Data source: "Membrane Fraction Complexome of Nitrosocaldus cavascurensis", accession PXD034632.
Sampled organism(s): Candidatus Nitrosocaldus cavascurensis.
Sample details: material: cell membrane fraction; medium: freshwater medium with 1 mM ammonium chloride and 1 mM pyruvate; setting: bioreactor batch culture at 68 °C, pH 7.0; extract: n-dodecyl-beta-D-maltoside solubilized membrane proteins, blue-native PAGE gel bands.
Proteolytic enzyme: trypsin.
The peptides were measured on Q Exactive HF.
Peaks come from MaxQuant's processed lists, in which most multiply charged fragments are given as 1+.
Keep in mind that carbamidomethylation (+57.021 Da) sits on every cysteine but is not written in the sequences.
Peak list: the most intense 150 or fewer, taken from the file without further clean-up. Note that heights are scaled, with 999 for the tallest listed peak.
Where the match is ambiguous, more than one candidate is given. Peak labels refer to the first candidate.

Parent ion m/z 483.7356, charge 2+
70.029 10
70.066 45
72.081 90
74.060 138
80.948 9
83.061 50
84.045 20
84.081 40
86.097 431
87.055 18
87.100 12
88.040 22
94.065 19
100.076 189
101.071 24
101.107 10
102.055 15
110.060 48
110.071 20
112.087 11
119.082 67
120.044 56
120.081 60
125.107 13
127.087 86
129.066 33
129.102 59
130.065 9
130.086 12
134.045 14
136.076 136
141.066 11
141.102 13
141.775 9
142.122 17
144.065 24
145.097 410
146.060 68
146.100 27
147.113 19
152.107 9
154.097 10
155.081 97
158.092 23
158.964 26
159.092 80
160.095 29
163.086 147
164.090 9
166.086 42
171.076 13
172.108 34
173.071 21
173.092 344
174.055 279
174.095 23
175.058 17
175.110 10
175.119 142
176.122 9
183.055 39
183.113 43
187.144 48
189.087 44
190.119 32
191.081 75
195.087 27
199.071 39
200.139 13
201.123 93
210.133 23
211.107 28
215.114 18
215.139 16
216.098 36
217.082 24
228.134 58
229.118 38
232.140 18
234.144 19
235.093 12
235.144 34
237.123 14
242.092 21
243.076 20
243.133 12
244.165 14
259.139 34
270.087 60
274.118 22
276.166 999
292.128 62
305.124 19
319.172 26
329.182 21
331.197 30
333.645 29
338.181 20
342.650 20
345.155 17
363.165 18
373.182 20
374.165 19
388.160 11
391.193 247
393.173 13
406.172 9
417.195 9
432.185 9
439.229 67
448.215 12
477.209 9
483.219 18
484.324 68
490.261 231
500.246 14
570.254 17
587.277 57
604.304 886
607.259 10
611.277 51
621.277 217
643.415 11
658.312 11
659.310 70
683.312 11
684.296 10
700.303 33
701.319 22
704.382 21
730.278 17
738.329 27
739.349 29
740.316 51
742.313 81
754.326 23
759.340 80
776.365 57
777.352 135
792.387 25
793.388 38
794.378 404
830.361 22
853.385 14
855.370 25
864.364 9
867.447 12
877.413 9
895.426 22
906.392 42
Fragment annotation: [(175.12, "y1"), (276.17, "y2"), (391.19, "y3"), (490.26, "y4"), (604.30, "y5"), (794.38, "y6"), (895.43, "y7"), (448.22, "y7++"), (173.09, "b2"), (363.17, "b3"), (477.21, "b4"), (158.09, "y1-NH3"), (259.14, "y2-NH3"), (373.18, "y3-H2O"), (374.17, "y3-NH3"), (237.12, "y4-NH3++"), (587.28, "y5-NH3"), (776.37, "y6-H2O"), (777.35, "y6-NH3"), (877.41, "y7-H2O"), (155.08, "b2-H2O"), (345.16, "b3-H2O"), (145.10, "a2"), (189.09, "int. DT-CO"), (199.07, "int. DT-H2O"), (217.08, "int. DT"), (274.12, "int. TW[Trp->Kynurenin]-H2O"), (292.13, "int. TW[Trp->Kynurenin]"), (305.12, "int. W[Trp->Kynurenin]N"), (388.16, "int. TW[Trp->Kynurenin]N-H2O"), (406.17, "int. TW[Trp->Kynurenin]N"), (72.08, "immonium V"), (74.06, "immonium T"), (87.06, "immonium N"), (88.04, "immonium D"), (112.09, "immonium R-NH3"), (159.09, "immonium W"), (146.10, "a2 isotope"), (174.10, "b2 isotope"), (176.12, "y1 isotope")]
Candidates, best first:
1. ATW[Trp->Kynurenin]NVDTR (prob. 90%)
Mods: oxidation to kynurenine on W3
Monoisotopic mass: 965.4567 Da
Error: -0.0 ppm
Intensity explained: 52%
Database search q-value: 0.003
Protein match: Peptide/opine/nickel ABC uptake transporter, substrate-binding protein (NCAV_0776, A0A2K5AQR5)
Organism: Candidatus Nitrosocaldus